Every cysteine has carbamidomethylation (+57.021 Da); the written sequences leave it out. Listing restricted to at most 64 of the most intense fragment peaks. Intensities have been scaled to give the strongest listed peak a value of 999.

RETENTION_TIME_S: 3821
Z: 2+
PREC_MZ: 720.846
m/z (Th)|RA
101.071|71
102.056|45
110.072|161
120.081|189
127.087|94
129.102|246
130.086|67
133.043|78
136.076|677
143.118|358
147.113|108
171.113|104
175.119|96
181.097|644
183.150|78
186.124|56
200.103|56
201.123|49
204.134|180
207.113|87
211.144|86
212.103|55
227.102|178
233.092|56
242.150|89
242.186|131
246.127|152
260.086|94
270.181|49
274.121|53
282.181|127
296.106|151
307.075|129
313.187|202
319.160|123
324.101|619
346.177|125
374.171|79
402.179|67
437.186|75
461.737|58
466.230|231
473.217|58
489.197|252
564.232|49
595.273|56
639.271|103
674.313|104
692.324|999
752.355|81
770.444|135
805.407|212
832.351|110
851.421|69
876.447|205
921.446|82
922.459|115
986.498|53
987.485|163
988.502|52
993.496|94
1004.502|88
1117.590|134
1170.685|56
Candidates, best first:
* YCIQALPEFDGK	99%
PTMs: only the fixed ones
Theoretical neutral mass: 1439.6755 Da
Explained intensity: 66%
Cleavages seen: 10 of 11
Neutral mass: 1439.677 Da
Interpreted peaks: y1 147.113, y2 204.134, y3 319.160, y4 466.230, y5 595.273, y6 692.324, y7 805.407, y8 876.447, y9 1004.502, y10 1117.590, b2 324.101, b3 437.186, y1-H2O 129.102, y1-NH3 130.086, y2-H2O 186.124, y6-H2O 674.313, y9-H2O 986.498, y9-NH3 987.485, a2 296.106, int(LP-CO) 183.150, int(QA) 200.103, int(LP) 211.144, int(PE) 227.102, int(IQ) 242.150, int(CI-CO) 246.127, int(CI) 274.121, int(ALP) 282.181, int(IQA) 313.187, int(PEF) 374.171, int(CIQ) 402.179, int(CIQA) 473.217, int(PEFD) 489.197, imm(Q) 101.071, imm(E) 102.056, imm(F) 120.081, imm(C(cam)) 133.043, imm(Y) 136.076

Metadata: Sample organism: Homo sapiens. Conditions of this sample: material: liver tissue; method: LC-MS/MS, Q Exactive HF. The technique used to fragment the peptides was HCD.